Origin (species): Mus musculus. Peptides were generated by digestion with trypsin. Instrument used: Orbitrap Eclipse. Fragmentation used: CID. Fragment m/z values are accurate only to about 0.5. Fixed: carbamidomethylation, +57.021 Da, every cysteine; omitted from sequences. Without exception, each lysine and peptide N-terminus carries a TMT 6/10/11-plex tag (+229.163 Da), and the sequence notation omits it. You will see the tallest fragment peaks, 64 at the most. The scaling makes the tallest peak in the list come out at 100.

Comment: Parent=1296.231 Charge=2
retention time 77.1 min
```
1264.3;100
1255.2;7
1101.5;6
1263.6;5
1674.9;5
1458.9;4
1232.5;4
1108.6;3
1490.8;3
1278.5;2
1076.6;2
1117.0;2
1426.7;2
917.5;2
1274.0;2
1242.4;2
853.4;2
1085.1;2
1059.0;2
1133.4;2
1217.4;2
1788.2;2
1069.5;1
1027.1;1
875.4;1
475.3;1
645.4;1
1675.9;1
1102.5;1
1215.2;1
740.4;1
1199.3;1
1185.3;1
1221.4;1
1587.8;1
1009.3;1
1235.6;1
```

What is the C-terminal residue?
The residue is lysine (K).

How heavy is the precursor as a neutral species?
2590.447 Da, which is the difference m/z − 1.00728 multiplied by 2.

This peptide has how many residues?
Number of residues: 17.

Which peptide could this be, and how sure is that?
EGM[+15.9949]QLISEKPETEAVVK (prob. 0.99)

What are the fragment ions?
475.3 -> y2 | 645.4 -> y4 | 1101.5 -> y8 | 1458.9 -> y9 | 1674.9 -> y11 | 1117.0 -> y16^2 | 917.5 -> b6 | 1490.8 -> b9 | 1102.5 -> y8 isotope | 1675.9 -> y11 isotope

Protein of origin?
Spectrin beta chain, non-erythrocytic 1 (Sptbn1, Q62261), residues 1336 to 1352.